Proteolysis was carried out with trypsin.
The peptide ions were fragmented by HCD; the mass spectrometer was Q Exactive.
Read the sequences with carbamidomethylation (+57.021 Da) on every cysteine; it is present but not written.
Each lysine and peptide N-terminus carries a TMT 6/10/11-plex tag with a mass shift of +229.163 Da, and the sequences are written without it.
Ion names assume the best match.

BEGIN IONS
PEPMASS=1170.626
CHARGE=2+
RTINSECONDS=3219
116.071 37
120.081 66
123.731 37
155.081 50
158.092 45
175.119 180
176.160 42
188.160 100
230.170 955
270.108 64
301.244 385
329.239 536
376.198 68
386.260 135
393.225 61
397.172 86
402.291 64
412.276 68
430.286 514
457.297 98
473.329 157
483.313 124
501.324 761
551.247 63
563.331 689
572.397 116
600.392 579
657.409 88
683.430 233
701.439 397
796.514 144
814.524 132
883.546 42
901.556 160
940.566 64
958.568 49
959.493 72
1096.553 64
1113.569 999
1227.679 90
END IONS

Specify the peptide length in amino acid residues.
The peptide has 22 residues.

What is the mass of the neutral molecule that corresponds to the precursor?
2339.237 Da, found by subtracting 1.00728 from the m/z and multiplying the difference by 2.

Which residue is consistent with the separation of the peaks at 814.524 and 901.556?
The residue mass of serine (S) is 87.032, which matches the gap of 87.032.

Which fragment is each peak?
y1 = 175.119, y3 = 393.225, y5 = 563.331, y9 = 959.493, y11 = 1113.569, b1 = 329.239, b2 = 430.286, b3 = 501.324, b4 = 600.392, b5 = 701.439, b6 = 814.524, b7 = 901.556, b11 = 1227.679, y1-NH3 = 158.092, y3-NH3 = 376.198, b2-H2O = 412.276, b3-H2O = 483.313, b5-H2O = 683.430, b6-H2O = 796.514, b7-H2O = 883.546, b8-H2O = 940.566, a1 = 301.244, a2 = 402.291, a3 = 473.329, a4 = 572.397, internal GP = 155.081, internal PGD = 270.108, internal PPSD = 397.172, internal PGPPSD = 551.247, Imm-F = 120.081, whole tag = 230.170

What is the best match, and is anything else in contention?
VTAVTLSGPGDPGPPSDAVFAR
Probability: 99%